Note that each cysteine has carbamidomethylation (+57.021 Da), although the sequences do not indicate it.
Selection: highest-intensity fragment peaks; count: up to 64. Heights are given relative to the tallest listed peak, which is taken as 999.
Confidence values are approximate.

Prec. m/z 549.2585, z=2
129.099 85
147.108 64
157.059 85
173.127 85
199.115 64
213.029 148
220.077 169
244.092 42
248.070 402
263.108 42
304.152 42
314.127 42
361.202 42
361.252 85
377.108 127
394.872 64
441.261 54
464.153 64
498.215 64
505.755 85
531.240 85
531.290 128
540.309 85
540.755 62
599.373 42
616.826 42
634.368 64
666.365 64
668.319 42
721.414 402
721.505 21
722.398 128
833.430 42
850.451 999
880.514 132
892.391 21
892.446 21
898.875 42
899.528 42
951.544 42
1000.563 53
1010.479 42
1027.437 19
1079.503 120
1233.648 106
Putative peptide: SCESSSVTLK (0.90)
Mods: only the fixed ones | Molecular formula: C43H76N12O19S | Monoisotopic mass: 1096.5070 Da | Error: -4.2 ppm | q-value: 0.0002 | Residues whose order the peaks leave open: S5-K10
Labelled peaks:
| m/z | ion |
|---|---|
| 220.08 | a2 |
| 248.07 | b2 |
| 361.20 | y7²⁺ |
| 377.11 | b3 |
| 464.15 | b4 |
| 540.76 | precursor-NH3²⁺ |
| 634.37 | y6 |
| 721.41 | y7 |
| 833.43 | y8-NH3 |
| 850.45 | y8 |
| 1010.48 | y9 |

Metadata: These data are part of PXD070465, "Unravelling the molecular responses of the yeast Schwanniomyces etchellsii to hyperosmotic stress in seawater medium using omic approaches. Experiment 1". Conditions of this sample: organism: Schwanniomyces etchellsii; strain: CECT 11406; material: yeast cells. Proteolysis: trypsin. For these measurements the instrument was TripleTOF 6600+.